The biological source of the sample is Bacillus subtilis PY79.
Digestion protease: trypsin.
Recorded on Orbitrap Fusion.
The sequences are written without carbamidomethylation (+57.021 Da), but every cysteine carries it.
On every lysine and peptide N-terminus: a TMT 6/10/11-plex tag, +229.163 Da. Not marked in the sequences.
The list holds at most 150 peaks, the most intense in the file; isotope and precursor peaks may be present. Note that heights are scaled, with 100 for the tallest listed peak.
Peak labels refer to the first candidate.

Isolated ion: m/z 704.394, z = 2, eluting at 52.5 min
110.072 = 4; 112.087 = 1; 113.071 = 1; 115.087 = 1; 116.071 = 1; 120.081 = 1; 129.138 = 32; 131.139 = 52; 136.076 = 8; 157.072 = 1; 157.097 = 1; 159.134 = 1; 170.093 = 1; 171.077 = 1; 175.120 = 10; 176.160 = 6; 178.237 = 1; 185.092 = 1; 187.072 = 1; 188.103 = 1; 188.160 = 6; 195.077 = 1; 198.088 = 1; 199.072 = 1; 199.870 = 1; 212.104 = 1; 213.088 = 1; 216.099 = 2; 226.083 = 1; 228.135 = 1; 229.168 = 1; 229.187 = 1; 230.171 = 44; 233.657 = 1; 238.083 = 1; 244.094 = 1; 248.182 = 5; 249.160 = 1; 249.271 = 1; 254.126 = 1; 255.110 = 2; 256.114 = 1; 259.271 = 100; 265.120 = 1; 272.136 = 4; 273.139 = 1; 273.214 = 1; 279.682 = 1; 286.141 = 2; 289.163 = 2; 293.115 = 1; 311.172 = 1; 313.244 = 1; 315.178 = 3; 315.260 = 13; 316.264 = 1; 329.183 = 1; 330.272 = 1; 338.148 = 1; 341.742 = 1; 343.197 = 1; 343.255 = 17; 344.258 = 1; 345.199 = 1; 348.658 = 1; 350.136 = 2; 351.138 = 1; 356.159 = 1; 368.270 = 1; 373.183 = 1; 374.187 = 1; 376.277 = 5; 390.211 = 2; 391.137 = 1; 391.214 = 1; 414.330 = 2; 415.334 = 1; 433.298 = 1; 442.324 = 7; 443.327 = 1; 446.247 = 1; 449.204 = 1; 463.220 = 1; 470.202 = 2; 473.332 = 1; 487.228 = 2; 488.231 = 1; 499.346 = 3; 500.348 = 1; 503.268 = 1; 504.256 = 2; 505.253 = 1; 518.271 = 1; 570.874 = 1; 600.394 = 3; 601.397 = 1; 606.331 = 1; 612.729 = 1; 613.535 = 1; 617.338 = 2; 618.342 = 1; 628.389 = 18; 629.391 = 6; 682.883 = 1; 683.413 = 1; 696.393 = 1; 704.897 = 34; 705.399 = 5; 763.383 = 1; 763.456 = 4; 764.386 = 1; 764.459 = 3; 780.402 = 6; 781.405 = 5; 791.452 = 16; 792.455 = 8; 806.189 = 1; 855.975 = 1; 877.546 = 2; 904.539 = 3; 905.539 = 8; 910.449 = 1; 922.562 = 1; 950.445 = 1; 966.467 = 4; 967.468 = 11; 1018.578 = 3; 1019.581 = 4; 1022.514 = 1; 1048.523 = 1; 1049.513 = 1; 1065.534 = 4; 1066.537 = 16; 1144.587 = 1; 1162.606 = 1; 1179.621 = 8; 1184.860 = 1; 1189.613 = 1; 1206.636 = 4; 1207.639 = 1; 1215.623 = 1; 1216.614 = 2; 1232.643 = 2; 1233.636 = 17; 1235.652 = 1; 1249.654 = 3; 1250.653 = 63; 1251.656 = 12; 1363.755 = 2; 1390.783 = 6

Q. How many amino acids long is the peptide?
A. The peptide is 10 residues long.

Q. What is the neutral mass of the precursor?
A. 1406.773 Da, i.e. (m/z − 1.00728) × 2.

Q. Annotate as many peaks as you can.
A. 175.120 -> y1 +R, 289.163 -> y2 +N, 390.211 -> y3 +T, 504.256 -> y4 +N, 617.338 -> y5 +L, 780.402 -> y6 +Y, 966.467 -> y8 +GE, 1065.534 -> y9 +V, 343.255 -> b1 +L, 442.324 -> b2 +V, 499.346 -> b3 +G, 628.389 -> b4 +E, 791.452 -> b5 +Y, 904.539 -> b6 +L, 1018.578 -> b7 +N, 272.136 -> y2-NH3, 373.183 -> y3-NH3, 487.228 -> y4-NH3, 763.383 -> y6-NH3, 315.260 -> a1, 414.330 -> a2, 600.394 -> a4, 763.456 -> a5, 286.141 -> internal VGE, 311.172 -> internal LNT-H2O, 329.183 -> internal LNT, 350.136 -> internal GEY, 449.204 -> internal VGEY, 463.220 -> internal GEYL, 112.087 -> imm R-NH3, 136.076 -> imm Y, 230.171 -> whole tag, 129.138 -> tag reporter, 131.139 -> tag reporter, 273.139 -> y2-NH3+i, 316.264 -> a1+i, 344.258 -> b1+i, 351.138 -> internal GEY+i, 374.187 -> y3-NH3+i, 391.214 -> y3+i, 415.334 -> a2+i, 443.327 -> b2+i, 488.231 -> y4-NH3+i, 500.348 -> b3+i, 601.397 -> a4+i, 618.342 -> y5+i, 629.391 -> b4+i, 764.386 -> y6-NH3+i, 764.459 -> a5+i, 781.405 -> y6+i, 792.455 -> b5+i, 1019.581 -> b7+i

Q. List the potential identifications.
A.
1. LVGEYLNTNR (firm)

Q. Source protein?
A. Enoyl-[acyl-carrier-protein] reductase [NADH] FabI (fabI, P54616), residues 103 to 112.

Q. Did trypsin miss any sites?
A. None present.